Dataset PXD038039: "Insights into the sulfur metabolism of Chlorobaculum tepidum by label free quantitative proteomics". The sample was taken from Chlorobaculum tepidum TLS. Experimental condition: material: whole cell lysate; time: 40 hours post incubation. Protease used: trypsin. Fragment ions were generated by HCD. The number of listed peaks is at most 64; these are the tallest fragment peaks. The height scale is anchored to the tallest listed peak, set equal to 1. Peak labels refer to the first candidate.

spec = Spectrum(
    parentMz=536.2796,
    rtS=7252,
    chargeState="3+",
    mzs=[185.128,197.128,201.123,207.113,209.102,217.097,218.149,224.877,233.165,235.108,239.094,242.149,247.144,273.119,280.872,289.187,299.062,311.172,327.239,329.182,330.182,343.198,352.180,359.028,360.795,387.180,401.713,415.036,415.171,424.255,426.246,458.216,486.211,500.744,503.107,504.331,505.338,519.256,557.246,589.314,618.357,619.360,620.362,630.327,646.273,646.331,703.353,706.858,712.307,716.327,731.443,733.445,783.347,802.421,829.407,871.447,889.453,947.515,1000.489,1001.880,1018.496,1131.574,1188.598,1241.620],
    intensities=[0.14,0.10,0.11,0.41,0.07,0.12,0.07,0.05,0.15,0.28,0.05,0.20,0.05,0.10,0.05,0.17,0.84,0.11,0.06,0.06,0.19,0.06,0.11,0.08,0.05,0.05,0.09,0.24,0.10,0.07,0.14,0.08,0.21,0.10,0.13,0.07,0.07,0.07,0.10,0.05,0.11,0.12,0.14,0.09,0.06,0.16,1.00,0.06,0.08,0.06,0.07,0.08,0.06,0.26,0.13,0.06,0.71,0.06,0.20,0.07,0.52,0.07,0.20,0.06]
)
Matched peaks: 218.149 y2 | 289.187 y3 | 426.246 y4 | 589.314 y5 | 646.331 y6 | 703.353 y7 | 352.180 y7++ | 802.421 y8 | 401.713 y8++ | 889.453 y9 | 1018.496 y10 | 1131.574 y11 | 1188.598 y12 | 630.327 y13++ | 235.108 b2 | 201.123 y2-NH3 | 871.447 y9-H2O | 1000.489 y10-H2O | 500.744 y10-H2O++ | 1241.620 y13-H2O | 217.097 b2-H2O | 330.182 b3-H2O | 207.113 a2 | 185.128 int. LA | 209.102 int. HA | 242.149 int. LAG | 329.182 int. SLAG | 415.171 int. GGYH
Candidates:
  FSLAGIESVGGYHAAK | 0.99
Modified residues: none
Share of listed intensity explained: 59%
Cleavages seen: 13 of 15
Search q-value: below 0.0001
Source protein: YfhO family protein (CT2205, Q8KAF7)
Location: 553-568
Species: Chlorobaculum tepidum
Order not fixed by the main ion series: F1-S2, A15-K16